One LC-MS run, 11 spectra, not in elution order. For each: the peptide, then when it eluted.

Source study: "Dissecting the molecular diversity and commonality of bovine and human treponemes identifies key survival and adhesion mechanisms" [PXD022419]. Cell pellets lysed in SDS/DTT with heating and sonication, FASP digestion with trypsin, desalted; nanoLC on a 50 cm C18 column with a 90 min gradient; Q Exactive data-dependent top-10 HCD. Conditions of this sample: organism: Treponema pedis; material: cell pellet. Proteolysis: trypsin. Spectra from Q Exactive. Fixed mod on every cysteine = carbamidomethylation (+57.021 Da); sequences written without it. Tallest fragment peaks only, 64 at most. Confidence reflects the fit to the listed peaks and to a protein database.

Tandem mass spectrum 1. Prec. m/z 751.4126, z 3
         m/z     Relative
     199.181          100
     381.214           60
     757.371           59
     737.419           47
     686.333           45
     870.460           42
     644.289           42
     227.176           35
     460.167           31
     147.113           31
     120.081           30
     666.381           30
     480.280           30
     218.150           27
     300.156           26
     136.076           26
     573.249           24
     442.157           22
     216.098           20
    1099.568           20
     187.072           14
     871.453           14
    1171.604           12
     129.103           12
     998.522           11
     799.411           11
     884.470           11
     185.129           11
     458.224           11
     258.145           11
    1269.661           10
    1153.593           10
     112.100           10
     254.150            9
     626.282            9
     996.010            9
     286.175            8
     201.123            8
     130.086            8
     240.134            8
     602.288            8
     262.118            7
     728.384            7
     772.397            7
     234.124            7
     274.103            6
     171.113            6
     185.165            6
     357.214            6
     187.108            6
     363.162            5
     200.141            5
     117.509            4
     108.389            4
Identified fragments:
y1 147.113
y2 218.150
y3 381.214
y4 480.280
y6 666.381
y7 737.419
y8 884.470
y9 998.522
y10 1099.568
y12 1269.661
b2 227.176
b7 686.333
b8 799.411
b9 870.460
y1-H2O 129.103
y1-NH3 130.086
y2-H2O 200.141
y2-NH3 201.123
y11-NH3 1153.593
a2 199.181
internal VA 171.113
internal IA 185.129
internal GE 187.072
internal SV 187.108
internal TN 216.098
internal NF-CO 234.124
internal LSG-H2O 240.134
internal LSG 258.145
internal NF 262.118
internal SGE 274.103
internal SVV 286.175
internal ADI 300.156
internal ASVV 357.214
internal TNF 363.162
imm. F 120.081
imm. Y 136.076
Sequence: ILSGEADIAIVATNFASVVYAK (prob. 99%)
Retention time: 77.9 min

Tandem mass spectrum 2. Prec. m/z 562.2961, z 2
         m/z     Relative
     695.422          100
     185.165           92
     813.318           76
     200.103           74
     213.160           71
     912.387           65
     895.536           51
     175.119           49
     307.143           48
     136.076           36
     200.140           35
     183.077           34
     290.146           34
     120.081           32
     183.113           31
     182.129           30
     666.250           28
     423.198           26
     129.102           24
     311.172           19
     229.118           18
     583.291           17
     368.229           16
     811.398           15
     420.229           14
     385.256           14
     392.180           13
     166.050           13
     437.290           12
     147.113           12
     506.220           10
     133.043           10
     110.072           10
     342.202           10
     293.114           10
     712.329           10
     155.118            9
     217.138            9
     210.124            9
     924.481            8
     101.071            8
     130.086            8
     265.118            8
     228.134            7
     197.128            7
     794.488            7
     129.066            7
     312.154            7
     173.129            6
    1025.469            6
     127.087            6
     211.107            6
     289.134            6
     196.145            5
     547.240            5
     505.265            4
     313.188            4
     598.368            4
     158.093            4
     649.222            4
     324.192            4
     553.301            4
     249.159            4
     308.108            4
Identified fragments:
y1 147.113
y2 307.143
y3 420.229
y4 583.291
y5 712.329
y6 811.398
y7 924.481
b2 200.103
b3 313.188
y1-H2O 129.102
y1-NH3 130.086
y2-H2O 289.134
b2-NH3 183.077
internal IVE-H2O 324.192
internal IVE 342.202
internal VEY 392.180
internal IVEY 505.265
imm. Q 101.071
imm. C(cam) 133.043
imm. Y 136.076
Sequence: AQIVEYLCK (prob. 99%)
Probable second peptide in the scan: VLVFCTDDR/2 at m/z 562.78, with y1 175.119, b2 213.160, y2 290.146, y4 506.220, y5 666.250, y6 813.318, y7 912.387, y8 1025.469
Retention time: 39.9 min

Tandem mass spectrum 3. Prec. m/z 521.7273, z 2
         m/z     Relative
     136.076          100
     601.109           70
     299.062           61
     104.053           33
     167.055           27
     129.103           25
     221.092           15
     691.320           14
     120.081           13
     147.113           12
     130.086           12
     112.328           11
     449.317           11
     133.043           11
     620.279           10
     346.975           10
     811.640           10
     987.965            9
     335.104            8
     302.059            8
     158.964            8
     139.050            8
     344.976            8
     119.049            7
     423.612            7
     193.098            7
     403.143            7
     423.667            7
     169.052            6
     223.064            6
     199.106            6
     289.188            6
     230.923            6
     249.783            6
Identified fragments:
y1 147.113
y3 289.188
y6 620.279
y7 691.320
b2 221.092
y1-H2O 129.103
y1-NH3 130.086
a2 193.098
internal ACGN 403.143
imm. M 104.053
imm. C(cam) 133.043
imm. Y 136.076
Sequence: YGMACGNAAK (prob. 99%)
Retention time: 21.5 min

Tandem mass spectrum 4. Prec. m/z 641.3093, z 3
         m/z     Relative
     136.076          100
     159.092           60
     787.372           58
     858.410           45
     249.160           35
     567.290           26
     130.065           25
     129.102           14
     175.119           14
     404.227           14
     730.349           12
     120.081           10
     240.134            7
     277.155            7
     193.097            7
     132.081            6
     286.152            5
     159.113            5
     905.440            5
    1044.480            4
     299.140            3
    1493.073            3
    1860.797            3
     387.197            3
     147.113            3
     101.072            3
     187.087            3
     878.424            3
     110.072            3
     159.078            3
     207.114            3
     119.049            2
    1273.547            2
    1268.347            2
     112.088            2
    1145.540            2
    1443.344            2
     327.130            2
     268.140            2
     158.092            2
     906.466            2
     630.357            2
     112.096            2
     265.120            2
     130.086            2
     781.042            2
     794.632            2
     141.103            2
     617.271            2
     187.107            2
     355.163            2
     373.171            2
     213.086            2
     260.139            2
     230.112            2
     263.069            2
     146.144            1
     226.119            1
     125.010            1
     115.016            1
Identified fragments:
y1 175.119
y3 404.227
y4 567.290
y5 730.349
y6 787.372
y7 858.410
y8 1044.480
y9 1145.540
b2 277.155
b7 878.424
y1-NH3 158.092
y2-NH3 286.152
y3-NH3 387.197
a2 249.160
internal QT 230.112
internal YT 265.120
internal EKD-H2O 355.163
internal EKD 373.171
imm. Q 101.072
imm. R-NH3 112.088
imm. Y 136.076
imm. W 159.092
Sequence: LYEKDQTWAGYYTQR (prob. 99%)
Retention time: 40.2 min

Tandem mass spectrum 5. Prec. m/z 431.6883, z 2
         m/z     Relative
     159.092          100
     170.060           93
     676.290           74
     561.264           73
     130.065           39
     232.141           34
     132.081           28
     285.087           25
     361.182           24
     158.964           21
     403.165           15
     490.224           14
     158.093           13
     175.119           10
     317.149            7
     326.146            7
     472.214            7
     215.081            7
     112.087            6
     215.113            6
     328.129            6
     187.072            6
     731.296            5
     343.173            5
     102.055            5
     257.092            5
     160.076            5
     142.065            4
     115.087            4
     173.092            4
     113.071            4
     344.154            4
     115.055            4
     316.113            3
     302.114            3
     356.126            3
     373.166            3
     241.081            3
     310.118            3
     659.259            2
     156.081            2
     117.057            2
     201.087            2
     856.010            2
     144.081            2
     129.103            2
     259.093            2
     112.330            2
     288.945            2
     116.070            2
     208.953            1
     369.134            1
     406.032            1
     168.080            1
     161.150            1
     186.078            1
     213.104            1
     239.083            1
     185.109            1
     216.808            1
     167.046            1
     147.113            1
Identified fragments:
y1 175.119
y2 232.141
y3 361.182
y4 490.224
y5 561.264
y6 676.290
b2 302.114
y1-NH3 158.093
y2-NH3 215.113
y3-H2O 343.173
y3-NH3 344.154
y4-H2O 472.214
y6-NH3 659.259
internal AE-CO 173.092
internal DA 187.072
internal AE 201.087
internal EE-H2O 241.081
internal EE 259.093
internal DAE 316.113
imm. E 102.055
imm. R-NH3 112.087
imm. W 159.092
Sequence: WDAEEGR (prob. 99%)
Retention time: 21.4 min

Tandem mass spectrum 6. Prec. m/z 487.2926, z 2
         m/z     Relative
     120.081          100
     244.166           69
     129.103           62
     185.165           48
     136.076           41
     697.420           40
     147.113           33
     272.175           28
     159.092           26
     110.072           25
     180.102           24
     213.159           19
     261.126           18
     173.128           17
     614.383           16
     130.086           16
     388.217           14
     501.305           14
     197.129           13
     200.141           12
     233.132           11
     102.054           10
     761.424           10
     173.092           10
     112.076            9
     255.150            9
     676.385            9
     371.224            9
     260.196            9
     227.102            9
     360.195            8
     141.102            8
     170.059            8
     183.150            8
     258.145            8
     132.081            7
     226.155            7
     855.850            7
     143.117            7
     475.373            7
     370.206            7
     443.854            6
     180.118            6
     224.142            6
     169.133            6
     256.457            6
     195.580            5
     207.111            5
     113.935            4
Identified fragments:
y1 147.113
y2 244.166
y4 388.217
y5 501.305
y6 614.383
y7 761.424
b2 213.159
b3 360.195
y1-H2O 129.103
y1-NH3 130.086
y2-H2O 226.155
y4-H2O 370.206
y7-CH4SO 697.420
a2 185.165
internal LGS 258.145
Sequence: VLM[Oxidation]ILGSPK (prob. 99%)
Retention time: 41.5 min

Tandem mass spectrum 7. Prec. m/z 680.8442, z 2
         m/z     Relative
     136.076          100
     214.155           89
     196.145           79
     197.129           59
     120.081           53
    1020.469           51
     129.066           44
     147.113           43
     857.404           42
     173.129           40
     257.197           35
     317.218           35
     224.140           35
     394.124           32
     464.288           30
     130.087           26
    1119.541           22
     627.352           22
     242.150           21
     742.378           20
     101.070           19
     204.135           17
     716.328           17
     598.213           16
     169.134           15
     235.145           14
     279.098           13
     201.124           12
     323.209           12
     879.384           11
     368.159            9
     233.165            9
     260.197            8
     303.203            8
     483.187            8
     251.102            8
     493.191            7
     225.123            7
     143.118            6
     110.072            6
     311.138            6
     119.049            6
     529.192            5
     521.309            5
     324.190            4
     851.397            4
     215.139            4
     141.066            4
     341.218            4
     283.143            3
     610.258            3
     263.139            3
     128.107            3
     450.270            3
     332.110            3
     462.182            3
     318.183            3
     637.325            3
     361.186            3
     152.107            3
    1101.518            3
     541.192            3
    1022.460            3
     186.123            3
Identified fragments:
y1 147.113
y2 260.197
y3 317.218
y4 464.288
y5 627.352
y6 742.378
y7 857.404
y8 1020.469
y9 1119.541
b2 242.150
b3 341.218
y1-NH3 130.087
y9-H2O 1101.518
b2-H2O 224.140
b2-NH3 225.123
b3-H2O 323.209
b3-NH3 324.190
b6-H2O 716.328
b7-H2O 879.384
a1 101.070
a2 214.155
internal VY-CO 235.145
internal YD-CO 251.102
internal VY 263.139
internal YD 279.098
internal YF-CO 283.143
internal YF 311.138
internal FGI 318.183
internal YFG 368.159
internal YDD 394.124
internal DYFG 483.187
internal VYDD 493.191
internal DDYF 541.192
imm. F 120.081
imm. Y 136.076
Sequence: QIVYDDYFGIK (prob. 99%)
Retention time: 53.1 min

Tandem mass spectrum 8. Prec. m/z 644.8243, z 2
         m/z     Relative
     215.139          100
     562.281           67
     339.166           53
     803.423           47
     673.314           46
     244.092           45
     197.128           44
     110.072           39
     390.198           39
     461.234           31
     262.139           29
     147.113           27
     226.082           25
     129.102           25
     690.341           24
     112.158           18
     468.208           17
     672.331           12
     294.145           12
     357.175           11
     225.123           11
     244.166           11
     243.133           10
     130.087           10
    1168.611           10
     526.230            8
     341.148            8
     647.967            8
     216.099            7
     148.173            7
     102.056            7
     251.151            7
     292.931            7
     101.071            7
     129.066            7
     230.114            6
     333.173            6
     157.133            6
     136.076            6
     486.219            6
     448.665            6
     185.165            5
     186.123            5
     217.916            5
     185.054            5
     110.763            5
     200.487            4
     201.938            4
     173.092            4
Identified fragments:
y1 147.113
y2 262.139
y3 333.173
y4 390.198
y5 461.234
y6 562.281
y7 690.341
y8 803.423
b2 243.133
b3 357.175
b4 486.219
y1-H2O 129.102
y1-NH3 130.087
y7-H2O 672.331
y7-NH3 673.314
b2-H2O 225.123
b3-H2O 339.166
b4-H2O 468.208
a1 102.056
a2 215.139
internal AG 129.066
internal TA 173.092
internal NE-CO 216.099
internal NE-H2O 226.082
internal QT 230.114
internal NE 244.092
imm. Q 101.071
Sequence: ELNELQTAGADK (prob. 99%)
Retention time: 29.2 min

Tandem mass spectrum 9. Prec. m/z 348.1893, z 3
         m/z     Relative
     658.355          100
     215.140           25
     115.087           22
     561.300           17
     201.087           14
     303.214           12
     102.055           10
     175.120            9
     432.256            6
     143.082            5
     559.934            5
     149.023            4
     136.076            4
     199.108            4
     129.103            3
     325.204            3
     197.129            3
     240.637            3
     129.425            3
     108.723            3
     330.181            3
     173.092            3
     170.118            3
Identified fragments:
y1 175.120
y2 303.214
y3 432.256
y4 561.300
y5 658.355
b2 143.082
a2 115.087
internal AE-CO 173.092
internal AE 201.087
imm. E 102.055
Sequence: AAEIPEEKR (prob. 99%)
Retention time: 19.5 min

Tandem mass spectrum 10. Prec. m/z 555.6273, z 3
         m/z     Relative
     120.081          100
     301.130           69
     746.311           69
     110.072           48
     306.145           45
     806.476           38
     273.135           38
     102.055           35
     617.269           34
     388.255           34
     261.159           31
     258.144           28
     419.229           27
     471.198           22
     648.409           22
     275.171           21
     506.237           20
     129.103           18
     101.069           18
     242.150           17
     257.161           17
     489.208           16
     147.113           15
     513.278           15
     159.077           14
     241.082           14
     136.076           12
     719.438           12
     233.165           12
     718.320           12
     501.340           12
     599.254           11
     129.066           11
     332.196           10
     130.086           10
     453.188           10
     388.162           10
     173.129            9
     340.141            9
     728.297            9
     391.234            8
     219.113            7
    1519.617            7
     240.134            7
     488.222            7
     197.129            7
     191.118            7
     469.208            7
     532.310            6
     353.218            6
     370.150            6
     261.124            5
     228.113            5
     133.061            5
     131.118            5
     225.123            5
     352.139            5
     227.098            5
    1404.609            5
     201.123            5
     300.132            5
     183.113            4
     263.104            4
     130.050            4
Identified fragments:
y1 147.113
y2 275.171
y3 388.255
y4 501.340
y5 648.409
y6 719.438
y7 806.476
b2 301.130
b3 388.162
b4 489.208
b5 617.269
b6 746.311
y1-H2O 129.103
y1-NH3 130.086
y2-H2O 257.161
y2-NH3 258.144
b3-H2O 370.150
b4-H2O 471.198
b5-H2O 599.254
b5-H2O 2+ 300.132
b6-H2O 728.297
a2 273.135
a6 718.320
internal SA 159.077
internal IS-CO 173.129
internal IS-H2O 183.113
internal AF-CO 191.118
internal IS 201.123
internal AF 219.113
internal FI-CO 233.165
internal LQ 242.150
internal FI 261.159
internal SAF 306.145
internal AFI 332.196
internal ISAF 419.229
imm. E 102.055
imm. H 110.072
imm. F 120.081
imm. Y 136.076
Sequence: HYSTQEISAFILQK (prob. 99%)
Retention time: 49.2 min

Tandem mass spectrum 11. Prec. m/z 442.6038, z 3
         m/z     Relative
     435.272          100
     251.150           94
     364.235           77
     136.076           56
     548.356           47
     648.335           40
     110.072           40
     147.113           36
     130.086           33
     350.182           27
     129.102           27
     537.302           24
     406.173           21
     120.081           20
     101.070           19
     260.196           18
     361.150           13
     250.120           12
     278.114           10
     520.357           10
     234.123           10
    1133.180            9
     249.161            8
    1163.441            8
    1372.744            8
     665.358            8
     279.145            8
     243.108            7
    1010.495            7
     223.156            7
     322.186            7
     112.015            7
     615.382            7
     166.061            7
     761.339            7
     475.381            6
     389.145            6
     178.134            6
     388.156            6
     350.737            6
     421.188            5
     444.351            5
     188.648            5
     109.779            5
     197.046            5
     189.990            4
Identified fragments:
y1 147.113
y2 260.196
y4 537.302
y5 665.358
b2 251.150
b3 364.235
b4 435.272
b5 548.356
y1-H2O 129.102
y1-NH3 130.086
y5-NH3 648.335
a2 223.156
a5 520.357
internal QN 243.108
internal NY-CO 250.120
internal NY 278.114
internal HLA 322.186
internal QNY 406.173
imm. Q 101.070
imm. H 110.072
imm. Y 136.076
Sequence: LHLAILQNYIK (prob. 99%)
Retention time: 54.2 min